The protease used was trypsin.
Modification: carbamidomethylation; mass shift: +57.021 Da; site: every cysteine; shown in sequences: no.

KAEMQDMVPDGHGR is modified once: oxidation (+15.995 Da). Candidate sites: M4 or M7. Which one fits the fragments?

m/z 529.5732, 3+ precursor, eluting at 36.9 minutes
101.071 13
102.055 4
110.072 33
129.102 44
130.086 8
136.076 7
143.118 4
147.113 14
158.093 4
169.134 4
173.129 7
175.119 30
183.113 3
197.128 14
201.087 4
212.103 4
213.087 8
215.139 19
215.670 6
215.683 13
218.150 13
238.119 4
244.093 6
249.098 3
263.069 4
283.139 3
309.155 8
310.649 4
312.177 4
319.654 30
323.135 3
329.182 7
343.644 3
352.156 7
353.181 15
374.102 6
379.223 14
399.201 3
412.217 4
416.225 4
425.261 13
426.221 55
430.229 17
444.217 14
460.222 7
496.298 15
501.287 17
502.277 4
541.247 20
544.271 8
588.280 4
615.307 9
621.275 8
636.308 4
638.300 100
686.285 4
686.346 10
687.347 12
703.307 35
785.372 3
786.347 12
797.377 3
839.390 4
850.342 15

Localization to M7 is in line with b6(2+) at 352.156, b4 at 460.222 and b6 at 703.307; localization to M4 is not. M7 is the site: KAEMQDM(ox)VPDGHGR.

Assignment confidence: 0.98
Annotation:
* 101.071 = immonium Q
* 102.055 = immonium E
* 110.072 = immonium H
* 158.093 = y1-NH3
* 169.134 = int VP-CO
* 175.119 = y1
* 183.113 = b2-NH3
* 197.128 = int VP
* 201.087 = int AE
* 213.087 = int PD
* 244.093 = int QD
* 263.069 = int DM(ox)
* 310.649 = y6-H2O(2+)
* 319.654 = y6(2+)
* 329.182 = b3
* 343.644 = b6-NH3(2+)
* 352.156 = b6(2+)
* 426.221 = y4
* 460.222 = b4
* 541.247 = y5
* 588.280 = b5
* 621.275 = y6-NH3
* 638.300 = y6
* 686.285 = b6-NH3
* 703.307 = b6
* 786.347 = b7-CH4SO
* 850.342 = b7